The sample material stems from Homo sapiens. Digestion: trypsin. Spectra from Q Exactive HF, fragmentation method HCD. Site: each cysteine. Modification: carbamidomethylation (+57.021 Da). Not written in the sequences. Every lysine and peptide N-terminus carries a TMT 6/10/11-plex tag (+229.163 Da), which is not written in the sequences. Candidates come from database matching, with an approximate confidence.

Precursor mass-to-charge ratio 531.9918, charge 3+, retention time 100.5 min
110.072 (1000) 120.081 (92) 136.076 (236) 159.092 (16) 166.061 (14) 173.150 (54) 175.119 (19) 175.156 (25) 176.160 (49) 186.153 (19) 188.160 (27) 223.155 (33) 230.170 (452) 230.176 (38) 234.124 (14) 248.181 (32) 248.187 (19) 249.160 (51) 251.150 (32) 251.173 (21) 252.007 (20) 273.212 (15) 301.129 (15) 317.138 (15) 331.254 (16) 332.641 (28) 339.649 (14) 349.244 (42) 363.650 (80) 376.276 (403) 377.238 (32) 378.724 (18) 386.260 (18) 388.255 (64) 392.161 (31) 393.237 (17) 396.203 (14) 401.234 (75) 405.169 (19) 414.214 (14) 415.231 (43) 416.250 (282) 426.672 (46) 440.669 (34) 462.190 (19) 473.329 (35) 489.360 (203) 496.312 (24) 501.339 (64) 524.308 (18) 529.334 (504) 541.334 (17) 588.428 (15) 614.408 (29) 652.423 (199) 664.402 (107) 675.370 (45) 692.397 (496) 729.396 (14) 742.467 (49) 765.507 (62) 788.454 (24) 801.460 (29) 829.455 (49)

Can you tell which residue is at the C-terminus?
Lysine (K)

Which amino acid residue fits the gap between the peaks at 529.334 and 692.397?
The spacing of 163.063 matches tyrosine (Y), whose residue mass is 163.063.

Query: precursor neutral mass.
The calculation (m/z − 1.00728) × 3 returns 1592.954 Da.

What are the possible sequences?
WLYHLYIK 0.99

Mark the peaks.
376.276	y1 +K
489.360	y2 +I
652.423	y3 +Y
765.507	y4 +L
416.250	b1 +W
529.334	b2 +L
692.397	b3 +Y
829.455	b4 +H
415.231	b4²⁺
388.255	a1
501.339	a2
664.402	a3
801.460	a4
223.155	int. HL-CO
251.150	int. HL
301.129	int. YH
414.214	int. LYH
110.072	Imm-H
136.076	Imm-Y
159.092	Imm-W
230.170	intact tag

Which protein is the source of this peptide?
Protein VAC14 homolog (VAC14, Q08AM6), residues 424 to 431.

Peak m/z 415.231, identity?
At m/z 415.231 the ion is b4²⁺, which denotes the first 4 residues (WLYH), charge 2+.

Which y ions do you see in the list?
y1, y2, y3 and y4.